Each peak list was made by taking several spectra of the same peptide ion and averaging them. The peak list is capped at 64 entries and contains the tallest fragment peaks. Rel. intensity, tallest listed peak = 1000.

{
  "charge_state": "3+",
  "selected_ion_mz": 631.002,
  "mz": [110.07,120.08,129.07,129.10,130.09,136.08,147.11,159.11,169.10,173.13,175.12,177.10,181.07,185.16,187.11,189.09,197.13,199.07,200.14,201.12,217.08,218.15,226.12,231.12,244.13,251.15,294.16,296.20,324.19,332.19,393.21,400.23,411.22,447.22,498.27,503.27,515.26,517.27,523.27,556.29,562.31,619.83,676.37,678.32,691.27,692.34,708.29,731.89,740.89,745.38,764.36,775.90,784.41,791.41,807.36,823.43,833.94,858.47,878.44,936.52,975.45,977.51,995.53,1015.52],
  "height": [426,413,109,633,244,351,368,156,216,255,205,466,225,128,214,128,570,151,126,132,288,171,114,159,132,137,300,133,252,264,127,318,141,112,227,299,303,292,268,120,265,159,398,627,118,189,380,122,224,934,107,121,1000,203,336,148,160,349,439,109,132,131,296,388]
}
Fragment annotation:
147.11 → y1+ +K
218.15 → y2+ +A
332.19 → y3+ +N
447.22 → y4+ +D
745.38 → y7+ +IGQ
858.47 → y8+ +I
995.53 → y9+ +H
498.27 → y9++
562.31 → y10++ +K
619.83 → y11++ +D
676.37 → y12++ +L
740.89 → y13++ +E
784.41 → y14++ +S
523.27 → y14+++
833.94 → y15++ +V
556.29 → y15+++
324.19 → b3+ +E(-18.01)IV
411.22 → b4+ +S
517.27 → b9++
129.10 → y1-H2O+
130.09 → y1-NH3+
200.14 → y2-H2O+
201.12 → y2-NH3+
731.89 → y13-H2O++
775.90 → y14-NH3++
393.21 → b4-H2O+
1015.52 → b9-H2O+
197.13 → a2+
296.20 → a3+
159.11 → int. VS-CO
169.10 → int. VS-H2O
187.11 → int. VS
189.09 → int. SE-CO
199.07 → int. SE-H2O
217.08 → int. SE
244.13 → int. DK
251.15 → int. HI
110.07 → imm(H)
Potential peptides:
  E(-18.01)IVSELDKHIIGQDNAK | 99%
Calculated mass: 1889.9847 Da
Explained intensity: 61%
Source protein: ATP-dependent protease ATPase subunit HslU (hslU, P0A6H5)
Species: Escherichia coli
Stretches of unproven order: E1-I2, I11-Q13

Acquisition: This one is from Escherichia coli. The data were collected using HCD fragmentation.